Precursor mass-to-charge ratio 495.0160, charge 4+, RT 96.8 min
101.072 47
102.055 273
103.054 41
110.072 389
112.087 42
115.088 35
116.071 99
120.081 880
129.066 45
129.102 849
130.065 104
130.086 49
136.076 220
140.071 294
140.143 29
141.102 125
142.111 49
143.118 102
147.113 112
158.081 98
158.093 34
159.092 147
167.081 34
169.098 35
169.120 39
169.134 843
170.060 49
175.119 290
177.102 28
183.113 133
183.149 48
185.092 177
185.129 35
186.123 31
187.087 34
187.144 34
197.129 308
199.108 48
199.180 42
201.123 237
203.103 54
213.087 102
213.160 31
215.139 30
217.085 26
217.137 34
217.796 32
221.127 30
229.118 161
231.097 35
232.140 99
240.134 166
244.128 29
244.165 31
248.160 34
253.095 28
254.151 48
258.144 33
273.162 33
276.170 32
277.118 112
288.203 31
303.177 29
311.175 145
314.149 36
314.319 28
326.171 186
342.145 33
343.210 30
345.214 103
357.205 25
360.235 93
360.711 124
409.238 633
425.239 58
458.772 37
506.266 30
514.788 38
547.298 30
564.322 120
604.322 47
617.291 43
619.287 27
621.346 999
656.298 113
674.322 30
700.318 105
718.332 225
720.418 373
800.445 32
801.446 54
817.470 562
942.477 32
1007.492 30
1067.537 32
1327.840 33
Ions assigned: 175.119 (y1), 232.140 (y2), 360.235 (y3), 254.151 (y4++), 564.322 (y5), 621.346 (y6), 311.175 (y6++), 720.418 (y7), 360.711 (y7++), 817.470 (y8), 409.238 (y8++), 273.162 (y8+++), 458.772 (y9++), 800.445 (y15++), 231.097 (b2), 158.093 (y1-NH3), 343.210 (y3-NH3), 547.298 (y5-NH3), 604.322 (y6-NH3), 514.788 (y10-NH3++), 213.087 (b2-H2O), 617.291 (b5-H2O), 718.332 (b6-H2O), 102.055 (a1), 203.103 (a2), 169.134 (int. PV-CO), 186.123 (int. KG), 197.129 (int. PV), 199.108 (int. TP), 201.123 (int. VE-CO), 229.118 (int. VE), 240.134 (int. EK-H2O), 258.144 (int. EK), 276.170 (int. FK), 277.118 (int. FE), 326.171 (int. PVE), 425.239 (int. PVEV), 112.087 (immonium R-NH3), 120.081 (immonium F)
Peptide: ETFEKTPVEVPVGGFKGR [very strong, 99%]
Modifications: none
Formula: C90H141N23O27
Mass error: -0.9 ppm
Share of listed intensity explained: 62%
Backbone bonds with an ion: 11 of 17
Organism: Homo sapiens
Precursor neutral mass: 1976.035 Da
Order not fixed by the main ion series: E1-T2, E4-E9

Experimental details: This one is from Homo sapiens. Experimental condition: material: peripheral blood mononuclear cells; treatment: untreated control; extract: cytoplasmic proteins; method: LC-MS/MS, Q Exactive. Peptides were generated by digestion with trypsin. Precursor fragmentation: HCD.